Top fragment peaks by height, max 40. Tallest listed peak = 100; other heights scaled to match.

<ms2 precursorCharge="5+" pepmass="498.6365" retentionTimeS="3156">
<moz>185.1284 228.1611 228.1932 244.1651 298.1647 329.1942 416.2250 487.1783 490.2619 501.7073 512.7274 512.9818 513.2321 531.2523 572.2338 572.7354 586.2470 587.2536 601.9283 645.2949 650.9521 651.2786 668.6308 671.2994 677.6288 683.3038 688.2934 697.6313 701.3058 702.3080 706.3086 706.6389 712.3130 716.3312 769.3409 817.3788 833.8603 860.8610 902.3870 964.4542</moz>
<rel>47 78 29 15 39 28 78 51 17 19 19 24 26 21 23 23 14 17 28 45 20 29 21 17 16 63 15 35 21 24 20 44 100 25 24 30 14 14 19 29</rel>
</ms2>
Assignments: 329.1942 [y3] | 416.2250 [y4] | 531.2523 [y5] | 645.2949 [y6] | 716.3312 [y7] | 817.3788 [y8] | 964.4542 [y9] | 769.3409 [y14++] | 513.2321 [y14+++] | 833.8603 [y15++] | 902.3870 [y16++] | 601.9283 [y16+++] | 650.9521 [y17+++] | 683.3038 [y18+++] | 712.3130 [y19+++] | 185.1284 [b2]
Top hit: ALGISPFHEHAEVVFTANDSGPR with a calcium ion in place of two protons (+37.947 Da) (unlocalised), probability 0.90
Protein match: Transthyretin (TTR, P02766)
Position in protein: 101-123
Taxon: Homo sapiens

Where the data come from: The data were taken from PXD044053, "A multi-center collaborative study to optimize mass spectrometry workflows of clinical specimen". In terms of species, the sample is from Homo sapiens. The digesting enzyme was trypsin. Fragment ions were generated by HCD.